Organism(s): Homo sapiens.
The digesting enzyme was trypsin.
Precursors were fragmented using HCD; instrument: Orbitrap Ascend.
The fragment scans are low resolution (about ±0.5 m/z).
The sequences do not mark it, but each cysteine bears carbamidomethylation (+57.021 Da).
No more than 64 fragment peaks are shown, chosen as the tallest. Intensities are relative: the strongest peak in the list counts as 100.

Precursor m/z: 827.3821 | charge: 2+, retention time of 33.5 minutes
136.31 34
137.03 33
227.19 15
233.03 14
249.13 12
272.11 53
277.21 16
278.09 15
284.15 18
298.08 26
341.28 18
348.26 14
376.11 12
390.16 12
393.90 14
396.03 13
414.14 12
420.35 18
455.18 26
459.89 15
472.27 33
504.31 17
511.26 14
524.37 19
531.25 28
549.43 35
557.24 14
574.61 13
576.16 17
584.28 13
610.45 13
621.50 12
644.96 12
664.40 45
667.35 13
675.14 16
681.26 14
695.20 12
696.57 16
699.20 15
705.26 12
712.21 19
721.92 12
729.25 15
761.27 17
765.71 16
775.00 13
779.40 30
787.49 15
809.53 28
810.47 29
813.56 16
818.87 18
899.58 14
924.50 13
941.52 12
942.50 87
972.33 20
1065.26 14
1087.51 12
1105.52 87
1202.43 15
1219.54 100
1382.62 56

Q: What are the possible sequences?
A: TGLYNYYDDEK(+8.01)EK(+8.01) (secure, 99%)

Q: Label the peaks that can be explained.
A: 136.31 -> Imm-Y; 137.03 -> y1-18; 272.11 -> b3; 284.15 -> y2; 390.16 -> y6^2; 420.35 -> y3; 531.25 -> b5-18; 549.43 -> y4; 610.45 -> y9^2; 664.40 -> y5; 712.21 -> b6; 779.40 -> y6; 924.50 -> y7-18; 942.50 -> y7; 972.33 -> b8-18; 1087.51 -> y8-18 or b9-18; 1105.52 -> y8; 1219.54 -> y9; 1382.62 -> y10

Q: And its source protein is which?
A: Serpin H1 (SERPINH1, P50454), residues 240 to 252.

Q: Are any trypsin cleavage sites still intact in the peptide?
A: The peptide contains none.

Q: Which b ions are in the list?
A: b3 and b6.